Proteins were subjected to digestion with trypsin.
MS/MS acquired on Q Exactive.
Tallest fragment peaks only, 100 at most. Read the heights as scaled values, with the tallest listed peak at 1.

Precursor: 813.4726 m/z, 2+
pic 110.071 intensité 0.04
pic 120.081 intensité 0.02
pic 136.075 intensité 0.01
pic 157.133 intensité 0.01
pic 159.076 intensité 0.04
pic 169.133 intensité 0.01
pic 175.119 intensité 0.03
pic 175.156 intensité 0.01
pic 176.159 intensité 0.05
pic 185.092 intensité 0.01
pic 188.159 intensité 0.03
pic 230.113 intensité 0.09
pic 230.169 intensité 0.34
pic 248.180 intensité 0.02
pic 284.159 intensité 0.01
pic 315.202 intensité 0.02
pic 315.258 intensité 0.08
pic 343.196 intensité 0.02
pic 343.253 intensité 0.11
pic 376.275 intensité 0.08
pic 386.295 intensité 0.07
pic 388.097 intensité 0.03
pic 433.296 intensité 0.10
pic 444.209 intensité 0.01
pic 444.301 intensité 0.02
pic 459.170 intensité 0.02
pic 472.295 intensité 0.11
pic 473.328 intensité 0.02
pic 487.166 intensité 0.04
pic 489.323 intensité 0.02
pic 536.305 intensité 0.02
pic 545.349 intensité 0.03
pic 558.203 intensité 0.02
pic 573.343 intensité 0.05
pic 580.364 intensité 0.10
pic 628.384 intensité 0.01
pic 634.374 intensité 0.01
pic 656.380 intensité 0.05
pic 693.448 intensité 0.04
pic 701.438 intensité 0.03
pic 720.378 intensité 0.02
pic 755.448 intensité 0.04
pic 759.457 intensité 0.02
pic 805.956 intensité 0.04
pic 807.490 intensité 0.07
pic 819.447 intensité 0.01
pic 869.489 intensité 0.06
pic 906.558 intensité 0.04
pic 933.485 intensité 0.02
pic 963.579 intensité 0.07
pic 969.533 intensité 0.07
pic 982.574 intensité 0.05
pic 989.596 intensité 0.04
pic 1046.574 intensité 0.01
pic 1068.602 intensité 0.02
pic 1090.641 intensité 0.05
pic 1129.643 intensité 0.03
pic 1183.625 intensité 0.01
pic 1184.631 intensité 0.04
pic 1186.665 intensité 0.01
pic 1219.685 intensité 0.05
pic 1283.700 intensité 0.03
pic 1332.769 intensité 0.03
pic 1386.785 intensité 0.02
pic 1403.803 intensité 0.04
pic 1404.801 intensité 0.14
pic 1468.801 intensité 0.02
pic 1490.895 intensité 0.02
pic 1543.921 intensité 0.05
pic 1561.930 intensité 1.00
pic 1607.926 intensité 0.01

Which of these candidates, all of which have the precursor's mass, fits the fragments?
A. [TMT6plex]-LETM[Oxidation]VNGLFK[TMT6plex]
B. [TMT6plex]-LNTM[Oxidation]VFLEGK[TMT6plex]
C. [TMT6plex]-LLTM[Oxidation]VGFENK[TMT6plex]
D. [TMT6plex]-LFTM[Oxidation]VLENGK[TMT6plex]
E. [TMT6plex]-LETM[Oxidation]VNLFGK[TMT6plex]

(E)
Matched b and y fragment ions: 11 for A, 5 for B, 3 for C, 4 for D and 13 for E.

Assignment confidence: 99%
Fragment ions:
120.081 → immonium F
230.169 → intact tag
315.258 → a1
343.253 → b1
376.275 → y1
433.296 → y2
444.301 → a2
472.295 → b2
545.349 → a3
573.343 → b3
580.364 → y3
656.380 → b4-CH4SO
693.448 → y4
720.378 → b4
755.448 → b5-CH4SO
807.490 → y5
819.447 → b5
869.489 → b6-CH4SO
906.558 → y6
933.485 → b6
982.574 → b7-CH4SO
989.596 → y7-CH4SO
1046.574 → b7
1090.641 → y8-CH4SO
1129.643 → b8-CH4SO
1186.665 → b9-CH4SO
1219.685 → y9-CH4SO